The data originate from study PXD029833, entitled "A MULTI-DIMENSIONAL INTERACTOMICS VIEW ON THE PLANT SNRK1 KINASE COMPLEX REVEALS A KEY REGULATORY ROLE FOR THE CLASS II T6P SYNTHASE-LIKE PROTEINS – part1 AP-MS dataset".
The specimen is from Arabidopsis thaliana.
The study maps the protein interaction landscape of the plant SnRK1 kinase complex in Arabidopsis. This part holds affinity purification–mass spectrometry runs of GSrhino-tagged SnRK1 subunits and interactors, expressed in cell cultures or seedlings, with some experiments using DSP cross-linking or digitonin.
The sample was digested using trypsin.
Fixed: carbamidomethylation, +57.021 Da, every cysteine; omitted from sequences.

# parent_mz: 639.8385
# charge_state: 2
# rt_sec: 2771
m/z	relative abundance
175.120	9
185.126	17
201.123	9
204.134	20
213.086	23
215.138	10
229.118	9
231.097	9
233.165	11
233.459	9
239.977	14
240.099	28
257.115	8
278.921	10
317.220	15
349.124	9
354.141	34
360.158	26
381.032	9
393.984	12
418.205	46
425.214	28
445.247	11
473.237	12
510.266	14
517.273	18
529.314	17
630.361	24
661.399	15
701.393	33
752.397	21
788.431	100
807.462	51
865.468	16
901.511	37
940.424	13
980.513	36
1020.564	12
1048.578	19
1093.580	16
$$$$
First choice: ETFLSAIVGEGR
Est. probability: 0.99
PTMs: none
Chemical formula: C56H91N15O19
Error: +0.7 ppm
Intensity explained: 44%
Protein's organism: Arabidopsis thaliana
Neutral mass: 1277.662 Da
Fragment matches: [(175.120, "y1"), (418.205, "y4"), (517.273, "y5"), (630.361, "y6"), (701.393, "y7"), (788.431, "y8"), (901.511, "y9"), (1048.578, "y10"), (231.097, "b2"), (213.086, "b2-H2O"), (360.158, "b3-H2O"), (473.237, "b4-H2O"), (201.123, "int(LS)")]